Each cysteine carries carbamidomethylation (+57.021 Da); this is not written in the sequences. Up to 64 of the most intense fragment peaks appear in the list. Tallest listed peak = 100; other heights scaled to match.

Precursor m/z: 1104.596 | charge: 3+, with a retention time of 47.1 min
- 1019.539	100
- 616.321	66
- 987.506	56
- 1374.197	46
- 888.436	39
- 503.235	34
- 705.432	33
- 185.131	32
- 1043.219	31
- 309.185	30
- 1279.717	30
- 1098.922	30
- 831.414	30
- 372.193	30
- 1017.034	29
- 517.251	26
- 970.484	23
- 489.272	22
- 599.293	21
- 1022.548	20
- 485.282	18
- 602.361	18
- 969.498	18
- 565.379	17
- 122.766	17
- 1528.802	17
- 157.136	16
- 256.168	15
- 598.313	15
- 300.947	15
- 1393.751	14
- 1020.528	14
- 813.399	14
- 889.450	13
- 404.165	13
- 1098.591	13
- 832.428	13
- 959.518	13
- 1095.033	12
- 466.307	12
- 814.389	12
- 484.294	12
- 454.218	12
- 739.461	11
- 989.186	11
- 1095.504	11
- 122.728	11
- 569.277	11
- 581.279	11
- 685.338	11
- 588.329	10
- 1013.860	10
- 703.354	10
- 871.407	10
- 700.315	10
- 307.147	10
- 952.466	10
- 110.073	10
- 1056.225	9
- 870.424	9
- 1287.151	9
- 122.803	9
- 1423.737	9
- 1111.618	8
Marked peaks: 484.294 -> y4; 739.461 -> y7; 1111.618 -> y11; 1279.717 -> y13; 1393.751 -> y14; 1374.197 -> y30++; 1423.737 -> y31++; 1528.802 -> y33++; 1019.539 -> y33+++; 1043.219 -> y34+++; 185.131 -> b2; 256.168 -> b3; 466.307 -> b5; 565.379 -> b6; 1017.034 -> b23++; 1287.151 -> b29++; 157.136 -> a2; 1098.591 -> precursor-H2O+++; 1098.922 -> precursor-NH3+++; 110.073 -> imm H
Assignment: AIAPLVGGGGGGRPDMAQAGGKNPAGLSDALAHVTK (90%)
Modified residues: none | Calculated mass: 3310.7204 Da | Backbone bonds with an ion: 9 of 35 | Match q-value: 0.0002 | Protein: Alanine--tRNA ligase (alaS, A0A7Z8CXM3) | Position in protein: 841-876 | Organism: Carnobacterium divergens | Neutral mass: 3310.766 Da

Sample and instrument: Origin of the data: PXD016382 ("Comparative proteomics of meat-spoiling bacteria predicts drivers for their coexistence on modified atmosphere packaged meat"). Experimental condition: material: bacterial cells; medium: meat simulation medium; time: exponential growth phase. Protein digestion was performed with trypsin. Fragmentation by HCD; spectra measured on Q Exactive HF-X.